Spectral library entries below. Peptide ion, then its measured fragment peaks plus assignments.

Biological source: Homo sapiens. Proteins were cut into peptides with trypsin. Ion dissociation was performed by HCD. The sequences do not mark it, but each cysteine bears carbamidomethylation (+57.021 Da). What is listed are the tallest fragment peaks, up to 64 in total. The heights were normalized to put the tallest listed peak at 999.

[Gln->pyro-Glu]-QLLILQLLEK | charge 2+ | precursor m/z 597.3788
101.072	22	immonium Q
102.056	25	immonium E
120.081	120	?
129.102	103	y1-H2O
130.086	103	y1-NH3
131.118	24	?
136.076	51	?
147.113	160	y1
155.127	12	?
168.175	19	?
173.130	24	?
175.120	46	?
185.128	30	?
196.206	104	?
197.129	87	a2
199.181	290	int LL-CO
201.124	64	?
210.222	39	?
214.156	24	int LQ-CO
215.141	12	int LE-CO
225.124	58	b2
227.176	155	int LL
229.119	32	?
240.135	40	?
242.150	230	int LQ
243.132	49	int LE
258.145	146	y2-H2O
276.156	150	y2
281.257	12	?
309.290	72	?
310.212	131	a3
315.244	23	?
337.223	13	?
337.286	25	?
338.208	374	b3
355.234	300	int ILQ
356.242	36	?
371.193	19	?
383.230	19	?
389.240	208	y3
420.209	28	?
423.297	212	a4
432.253	22	?
440.323	25	?
445.307	21	?
451.291	232	b4
466.267	21	?
468.318	71	int LILQ
484.274	53	int QLLE
502.324	246	y4
564.376	65	b5
612.371	71	y5-H2O
613.357	170	y5-NH3
630.382	300	y5
647.350	12	?
708.428	33	?
725.455	12	y6-H2O
743.466	999	y6
805.520	25	b7
839.411	26	?
853.427	20	?
856.550	203	y7
858.416	19	?
969.632	26	y8
Confidence: 99%